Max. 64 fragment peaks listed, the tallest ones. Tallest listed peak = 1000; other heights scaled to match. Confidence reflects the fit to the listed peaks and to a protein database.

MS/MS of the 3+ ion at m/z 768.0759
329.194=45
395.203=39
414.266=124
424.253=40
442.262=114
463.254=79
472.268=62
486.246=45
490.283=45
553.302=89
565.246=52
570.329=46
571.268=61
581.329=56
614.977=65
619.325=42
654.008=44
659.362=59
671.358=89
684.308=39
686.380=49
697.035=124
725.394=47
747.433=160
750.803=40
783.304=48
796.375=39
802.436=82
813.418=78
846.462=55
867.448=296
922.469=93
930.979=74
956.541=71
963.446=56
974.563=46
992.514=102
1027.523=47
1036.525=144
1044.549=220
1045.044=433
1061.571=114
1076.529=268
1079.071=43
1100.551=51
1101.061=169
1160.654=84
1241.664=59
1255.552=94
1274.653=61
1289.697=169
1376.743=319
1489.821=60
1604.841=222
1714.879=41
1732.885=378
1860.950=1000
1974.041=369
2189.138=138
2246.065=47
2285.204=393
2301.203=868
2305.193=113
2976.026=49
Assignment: LTNLQENLSEVSQVKETLEK
Confidence in the match: firm
Not ruled out: -
Molecular formula: C98H168N26O37
Taxon: Homo sapiens
Observed mass: 2301.206 Da
Order not shown by the fragments: Q13-V14, T17-K20
Peak identities: 1860.950 [y16], 1045.044 [y18++ isotope], 1732.885 [y15], 1974.041 [y17], 1376.743 [y12], 1044.549 [y18++], 1289.697 [y11], 747.433 [y6], 2189.138 [y19], 1061.571 [y9], 442.262 [b4], 922.469 [y16-NH3++], 553.302 [b5-NH3], 1160.654 [y10], 802.436 [y14++], 813.418 [b7], 930.979 [y16++], 956.541 [y8-H2O], 472.268 [y4-H2O], 1489.821 [y13], 974.563 [y8], 570.329 [b5], 490.283 [y4], 619.325 [y5], 1714.879 [y15-H2O], 424.253 [b4-H2O], 796.375 [b7-NH3]

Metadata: Sample species: Homo sapiens. Experimental condition: material: esophageal biopsy. Proteins were proteolysed with trypsin. Data were collected on timsTOF Pro 2.